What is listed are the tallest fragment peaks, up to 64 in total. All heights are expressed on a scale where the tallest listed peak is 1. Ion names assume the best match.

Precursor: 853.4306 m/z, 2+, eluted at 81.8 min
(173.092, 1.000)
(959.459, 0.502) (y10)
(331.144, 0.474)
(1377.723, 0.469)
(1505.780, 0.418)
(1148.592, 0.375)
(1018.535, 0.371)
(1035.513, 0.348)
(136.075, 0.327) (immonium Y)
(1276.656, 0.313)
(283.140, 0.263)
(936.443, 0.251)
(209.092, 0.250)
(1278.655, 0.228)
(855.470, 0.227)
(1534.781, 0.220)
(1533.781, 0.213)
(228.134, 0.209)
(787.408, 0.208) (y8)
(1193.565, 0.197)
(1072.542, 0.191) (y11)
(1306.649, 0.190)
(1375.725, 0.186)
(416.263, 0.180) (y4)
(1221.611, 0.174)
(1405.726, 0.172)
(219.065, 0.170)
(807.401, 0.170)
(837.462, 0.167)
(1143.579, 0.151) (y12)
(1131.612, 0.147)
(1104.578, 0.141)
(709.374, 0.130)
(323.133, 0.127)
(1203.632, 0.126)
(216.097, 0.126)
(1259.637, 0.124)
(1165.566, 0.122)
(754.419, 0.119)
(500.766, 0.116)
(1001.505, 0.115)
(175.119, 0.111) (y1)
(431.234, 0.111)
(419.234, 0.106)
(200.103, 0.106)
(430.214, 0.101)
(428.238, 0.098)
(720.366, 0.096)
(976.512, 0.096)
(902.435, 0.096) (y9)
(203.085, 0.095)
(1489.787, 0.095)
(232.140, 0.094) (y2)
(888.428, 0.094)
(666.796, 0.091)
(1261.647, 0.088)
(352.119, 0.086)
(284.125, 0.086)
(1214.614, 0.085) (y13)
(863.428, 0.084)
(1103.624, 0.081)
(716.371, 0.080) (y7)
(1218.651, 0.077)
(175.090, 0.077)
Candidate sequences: {"YLSQAALGDANADAIGR": "very high"}
Modifications: none
Formula: C72H116N22O26
Monoisotopic mass: 1704.8431 Da
Share of listed intensity explained: 17%
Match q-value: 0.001
Neutral mass: 1704.847 Da
Peptide ends: one end was not made by the enzyme
Order not fixed by the main ion series: Y1-Q4, N11-D13, A14-I15

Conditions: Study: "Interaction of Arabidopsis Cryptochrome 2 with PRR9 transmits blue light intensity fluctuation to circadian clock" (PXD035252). Sample organism: Arabidopsis thaliana. Experimental condition: genotype: PRR9:PRR9-GFP transgenic; material: seedlings; treatment: blue light 40 µmol m-2 s-1; time: 5 h blue light from ZT0 (ZT5); medium: MS medium with 3% sucrose; extract: GFP-Trap immunoprecipitation of PRR9-GFP, on-bead trypsin digest. For digestion, trypsin was used. Run on Orbitrap Fusion Lumos, fragmented with HCD.